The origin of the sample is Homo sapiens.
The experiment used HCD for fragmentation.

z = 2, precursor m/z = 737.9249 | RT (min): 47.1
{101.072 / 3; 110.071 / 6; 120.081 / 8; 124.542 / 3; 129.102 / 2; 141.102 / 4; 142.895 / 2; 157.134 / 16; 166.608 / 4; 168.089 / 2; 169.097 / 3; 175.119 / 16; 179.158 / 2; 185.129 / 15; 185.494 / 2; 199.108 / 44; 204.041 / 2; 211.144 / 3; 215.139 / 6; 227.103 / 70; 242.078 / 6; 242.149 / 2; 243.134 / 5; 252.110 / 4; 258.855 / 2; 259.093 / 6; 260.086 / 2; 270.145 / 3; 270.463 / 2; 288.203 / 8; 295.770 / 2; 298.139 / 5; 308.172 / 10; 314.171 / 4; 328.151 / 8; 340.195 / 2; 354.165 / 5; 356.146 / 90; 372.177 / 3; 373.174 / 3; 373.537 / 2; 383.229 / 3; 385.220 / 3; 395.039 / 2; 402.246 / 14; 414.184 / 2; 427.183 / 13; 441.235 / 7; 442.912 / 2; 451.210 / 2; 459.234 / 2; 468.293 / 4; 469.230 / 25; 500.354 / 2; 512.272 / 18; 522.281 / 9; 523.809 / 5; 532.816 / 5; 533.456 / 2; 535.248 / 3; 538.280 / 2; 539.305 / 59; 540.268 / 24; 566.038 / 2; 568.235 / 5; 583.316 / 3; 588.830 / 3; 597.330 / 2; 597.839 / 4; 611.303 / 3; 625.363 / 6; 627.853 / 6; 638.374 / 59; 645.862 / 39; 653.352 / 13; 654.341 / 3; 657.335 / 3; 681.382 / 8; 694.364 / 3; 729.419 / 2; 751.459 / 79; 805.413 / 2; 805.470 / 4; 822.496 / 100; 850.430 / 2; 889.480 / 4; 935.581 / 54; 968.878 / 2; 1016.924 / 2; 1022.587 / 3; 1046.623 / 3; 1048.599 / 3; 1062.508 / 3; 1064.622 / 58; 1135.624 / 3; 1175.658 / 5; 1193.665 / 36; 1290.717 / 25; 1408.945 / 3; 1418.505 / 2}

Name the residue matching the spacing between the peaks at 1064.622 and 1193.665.
That is a gap of 129.043, so it matches glutamate (E) (residue mass 129.043).

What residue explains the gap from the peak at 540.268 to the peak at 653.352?
The step is 113.084; leucine or isoleucine (L/I) has residue mass 113.084 and matches it.

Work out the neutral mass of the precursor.
The neutral mass is 1473.835 Da, from (m/z − 1.00728) × 2.

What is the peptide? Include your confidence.
IAPEELALVHNLR
Probability: 0.99

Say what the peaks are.
110.071 (imm(H)) | 141.102 (AP-CO internal) | 157.134 (a2) | 169.097 (AP internal) | 175.119 (y1) | 185.129 (b2) | 199.108 (PE-CO internal) | 215.139 (EL-CO internal) | 227.103 (PE internal) | 243.134 (EL internal) | 252.110 (HN internal) | 259.093 (EE internal) | 288.203 (y2) | 298.139 (APE internal) | 314.171 (ELA internal) | 354.165 (EEL-H2O internal) | 356.146 (PEE internal) | 372.177 (EEL internal) | 385.220 (y3-NH3) | 402.246 (y3) | 427.183 (APEE internal) | 468.293 (y8++) | 469.230 (PEEL internal) | 512.272 (a5) | 522.281 (y4-NH3) | 523.809 (y9-H2O++) | 532.816 (y9++) | 539.305 (y4) | 540.268 (b5) | 638.374 (y5) | 645.862 (y11++) | 653.352 (b6) | 681.382 (y12++) | 751.459 (y6) | 805.470 (y7-NH3) | 822.496 (y7) | 935.581 (y8) | 1064.622 (y9) | 1175.658 (y10-H2O) | 1193.665 (y10) | 1290.717 (y11)